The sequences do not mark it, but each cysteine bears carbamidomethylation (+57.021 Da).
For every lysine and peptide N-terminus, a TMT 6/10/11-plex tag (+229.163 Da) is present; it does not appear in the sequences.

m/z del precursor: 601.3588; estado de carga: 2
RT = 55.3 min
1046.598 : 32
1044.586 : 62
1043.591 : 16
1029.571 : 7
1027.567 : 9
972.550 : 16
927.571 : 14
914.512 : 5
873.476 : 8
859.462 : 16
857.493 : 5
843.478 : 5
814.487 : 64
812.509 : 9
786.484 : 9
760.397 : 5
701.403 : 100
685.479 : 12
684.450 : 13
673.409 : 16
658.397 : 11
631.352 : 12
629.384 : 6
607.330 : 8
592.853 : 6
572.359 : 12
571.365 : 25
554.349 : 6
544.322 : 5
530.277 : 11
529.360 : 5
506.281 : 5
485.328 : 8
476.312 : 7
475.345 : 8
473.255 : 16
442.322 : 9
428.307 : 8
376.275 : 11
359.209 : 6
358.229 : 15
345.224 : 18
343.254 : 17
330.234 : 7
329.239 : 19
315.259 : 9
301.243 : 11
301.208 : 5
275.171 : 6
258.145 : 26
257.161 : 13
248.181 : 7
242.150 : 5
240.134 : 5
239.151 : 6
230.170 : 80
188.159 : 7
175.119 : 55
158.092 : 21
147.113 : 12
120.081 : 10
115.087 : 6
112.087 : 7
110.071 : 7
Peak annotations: y1 at 175.119, y5 at 631.352, y6 at 760.397, y7 at 859.462, b1 at 343.254, b2 at 442.322, b3 at 571.365, b4 at 684.450, b5 at 812.509, y1-17 at 158.092, a1 at 315.259, imm(R-17) at 112.087, intact tag at 230.170
Leading candidate: LVELQNTR, 0.99
PTMs: only the fixed ones
Elemental formula: C49[13C]4H93N14[15N]O16
Explained intensity: 28%
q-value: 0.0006
From protein: Threonine--tRNA ligase, mitochondrial (TARS2, Q9BW92)
Organism: Homo sapiens
Observed mass: 1200.703 Da
Order not shown by the fragments: N6-T7

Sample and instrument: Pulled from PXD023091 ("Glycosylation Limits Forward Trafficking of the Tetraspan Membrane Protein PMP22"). Sample from Homo sapiens. The sample: strain: HEK293; material: cell lysate; treatment: anti-myc co-immunoprecipitation (PMP22 bait); extract: anti-myc immunoprecipitate; method: TMT 6-plex, MudPIT LC-MS/MS. Proteolysis was carried out with trypsin. How were the ions fragmented? By HCD.